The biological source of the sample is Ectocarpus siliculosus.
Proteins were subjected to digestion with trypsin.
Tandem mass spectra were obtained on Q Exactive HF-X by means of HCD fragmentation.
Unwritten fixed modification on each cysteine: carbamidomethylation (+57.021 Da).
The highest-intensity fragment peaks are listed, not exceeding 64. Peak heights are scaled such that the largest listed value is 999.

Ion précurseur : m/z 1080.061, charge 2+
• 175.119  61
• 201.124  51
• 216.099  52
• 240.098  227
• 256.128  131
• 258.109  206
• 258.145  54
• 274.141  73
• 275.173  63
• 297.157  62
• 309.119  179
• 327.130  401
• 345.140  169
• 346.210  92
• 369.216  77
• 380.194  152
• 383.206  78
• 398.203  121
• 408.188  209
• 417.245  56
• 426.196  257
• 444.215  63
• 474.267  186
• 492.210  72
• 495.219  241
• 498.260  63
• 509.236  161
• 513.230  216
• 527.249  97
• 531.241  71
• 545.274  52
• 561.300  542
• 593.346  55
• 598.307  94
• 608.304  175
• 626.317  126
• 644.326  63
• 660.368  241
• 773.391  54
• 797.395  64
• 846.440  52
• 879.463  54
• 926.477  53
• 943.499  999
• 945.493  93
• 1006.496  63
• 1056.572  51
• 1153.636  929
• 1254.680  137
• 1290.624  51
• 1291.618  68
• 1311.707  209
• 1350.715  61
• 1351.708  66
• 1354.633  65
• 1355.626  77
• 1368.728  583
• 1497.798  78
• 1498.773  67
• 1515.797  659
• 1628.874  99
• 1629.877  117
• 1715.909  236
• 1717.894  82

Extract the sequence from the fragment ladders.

Charge 2+ and m/z 1080.061 put the neutral mass of the precursor at 2158.107 Da.

y ions, from the C-terminus, starting at water plus a proton (19.018):
y2 275.173: +256.155 = possibly K + Q
y3 346.210: +71.037 = A
y4 417.245: +71.035 = A
y5 474.267: +57.022 = G
y6 561.300: +87.033 = S
y7 660.368: +99.068 = V
y8 846.440: +186.072 = W
y9 943.499: +97.059 = P
y11 1153.636: +210.137 = possibly L/I + P
y12 1254.680: +101.044 = T
y13 1311.707: +57.027 = G
y14 1368.728: +57.021 = G
y15 1515.797: +147.069 = F
y16 1628.874: +113.077 = L/I
y17 1715.909: +87.035 = S
From the final y ion to the whole peptide (MH+): 443.21 = a stretch that the mass alone does not identify

Start at 1.007 (a proton) and follow the b series from the N-terminus:
b2 258.109: +257.102 = possibly A + W, or C(+57.02) + P, or E + Q
b3 345.140: +87.031 = S
b4 444.215: +99.075 = V
b5 531.241: +87.026 = S
b6 644.326: +113.085 = L/I

These singly charged ions give only part of the sequence: [257.102]SVSLFGGT[210.137]PWVSGAA[256.155]. Leu and Ile weigh the same, so both are written L.

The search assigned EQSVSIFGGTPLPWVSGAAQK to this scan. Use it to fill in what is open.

Gap 257.102 -> EQ (257.101)
Gap 210.137 -> PL (210.137)
Gap 256.155 -> QK (256.154)
Its calculated mass is 2158.106 Da, and the precursor gives 2158.107.

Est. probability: 0.99
Ion assignments:
| m/z | ion |
|---|---|
| 943.499 | y9 |
| 1153.636 | y11 |
| 1515.797 | y15 |
| 1368.728 | y14 |
| 561.300 | y6 |
| 327.130 | b3-H2O |
| 426.196 | b4-H2O |
| 660.368 | y7 |
| 1715.909 | y17 |
| 240.098 | b2-H2O |
| 513.230 | b5-H2O |
| 1311.707 | y13 |
| 258.109 | b2 |
| 474.267 | y5 |
| 345.140 | b3 |
| 1254.680 | y12 |
| 256.128 | GTP internal |
| 626.317 | b6-H2O |
| 1629.877 | y16 M+1 |
| 1628.874 | y16 |
| 346.210 | y3 |
| 1497.798 | y15-H2O |
| 383.206 | PWV internal |
| 369.216 | GTPL internal |
| 274.141 | SVS internal |
| 531.241 | b5 |
| 1498.773 | y15-NH3 |
| 1351.708 | y14-NH3 |
| 275.173 | y2 |
| 444.215 | b4 |
| 644.326 | b6 |
| 1350.715 | y14-H2O |
| 417.245 | y4 |
| 593.346 | PLPWV internal |
| 258.145 | y2-NH3 |
| 773.391 | b7-H2O |
| 926.477 | y9-NH3 |
| 846.440 | y8 |
| 216.099 | QS internal |
| 201.124 | SI internal |